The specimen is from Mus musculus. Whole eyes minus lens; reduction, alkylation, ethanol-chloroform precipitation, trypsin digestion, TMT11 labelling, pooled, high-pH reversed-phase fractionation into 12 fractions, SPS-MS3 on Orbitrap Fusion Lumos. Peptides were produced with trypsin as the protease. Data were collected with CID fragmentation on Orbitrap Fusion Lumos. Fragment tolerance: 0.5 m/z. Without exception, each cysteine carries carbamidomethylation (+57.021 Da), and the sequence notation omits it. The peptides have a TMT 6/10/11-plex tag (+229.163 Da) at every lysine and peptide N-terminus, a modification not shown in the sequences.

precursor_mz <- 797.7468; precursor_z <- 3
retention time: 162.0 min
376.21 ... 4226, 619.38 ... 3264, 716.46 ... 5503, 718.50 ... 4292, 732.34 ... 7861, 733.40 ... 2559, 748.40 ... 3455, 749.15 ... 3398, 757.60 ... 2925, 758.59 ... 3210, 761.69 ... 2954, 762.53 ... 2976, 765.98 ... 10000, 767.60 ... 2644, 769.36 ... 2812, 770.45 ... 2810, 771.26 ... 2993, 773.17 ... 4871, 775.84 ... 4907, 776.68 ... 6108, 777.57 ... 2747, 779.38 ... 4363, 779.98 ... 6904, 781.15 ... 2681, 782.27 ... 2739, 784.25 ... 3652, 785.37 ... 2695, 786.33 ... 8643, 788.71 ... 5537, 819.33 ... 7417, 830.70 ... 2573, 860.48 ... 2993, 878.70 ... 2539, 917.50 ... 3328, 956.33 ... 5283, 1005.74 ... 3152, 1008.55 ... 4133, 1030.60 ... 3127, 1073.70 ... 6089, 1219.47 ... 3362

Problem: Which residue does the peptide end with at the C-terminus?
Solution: R = arginine.

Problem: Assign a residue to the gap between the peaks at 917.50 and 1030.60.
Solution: The match is leucine or isoleucine (L/I): gap 113.10, residue mass 113.08.

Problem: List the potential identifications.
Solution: {"LYLLQGIQNYHSGNGEEAR": "99%"}

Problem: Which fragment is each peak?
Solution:
732.34  y(7)
819.33  y(8)
956.33  y(9)
619.38  b(3)
860.48  b(5)
917.50  b(6)
1030.60  b(7)
718.50  b(10)^2
1073.70  b(17)^2
830.70  b(12)^2 or y(15)^2
733.40  y(7) isotope

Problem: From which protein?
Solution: NEDD8 ultimate buster 1 (Nub1, P54729), residues 341 to 359.